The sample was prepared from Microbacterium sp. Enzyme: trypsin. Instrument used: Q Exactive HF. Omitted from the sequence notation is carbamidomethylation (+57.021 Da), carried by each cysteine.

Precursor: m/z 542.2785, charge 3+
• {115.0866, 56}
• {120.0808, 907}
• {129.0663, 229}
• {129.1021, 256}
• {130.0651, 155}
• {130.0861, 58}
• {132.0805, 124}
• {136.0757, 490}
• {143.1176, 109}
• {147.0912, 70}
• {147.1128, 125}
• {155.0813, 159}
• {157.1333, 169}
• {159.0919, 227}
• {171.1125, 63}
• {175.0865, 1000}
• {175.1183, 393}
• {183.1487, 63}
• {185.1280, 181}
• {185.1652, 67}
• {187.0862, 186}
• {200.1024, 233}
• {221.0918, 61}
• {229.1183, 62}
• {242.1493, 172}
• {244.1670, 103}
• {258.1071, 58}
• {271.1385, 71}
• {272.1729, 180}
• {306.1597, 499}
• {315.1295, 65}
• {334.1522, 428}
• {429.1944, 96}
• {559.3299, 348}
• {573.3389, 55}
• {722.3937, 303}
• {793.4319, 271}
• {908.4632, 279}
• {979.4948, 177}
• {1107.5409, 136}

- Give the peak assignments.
  120.08 F immonium; 129.07 int. AG; 136.08 Y immonium; 157.13 int. LA-CO; 159.09 W immonium; 175.12 y1+; 185.13 int. LA; 200.10 int. QA; 221.09 int. YG; 242.15 int. LAG; 258.11 int. AAD; 271.14 int. AGAA; 306.16 a2+; 315.13 int. GAAD; 334.15 b2+; 559.33 y5+; 722.39 y6+; 793.43 y7+; 908.46 y8+; 979.49 y9+; 1107.54 y11+

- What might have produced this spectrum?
  FWLAGAADAYGQAKR, probability 99%

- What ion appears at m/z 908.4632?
  The peak at m/z 908.4632 is the ion y8+, which here means the last 8 residues (DAYGQAKR), charge 1+.

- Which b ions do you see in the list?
  b2.

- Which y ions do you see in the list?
  y1, y5, y6, y7, y8, y9 and y11.

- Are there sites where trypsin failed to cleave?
  The chain stayed uncut after K14, which makes 1.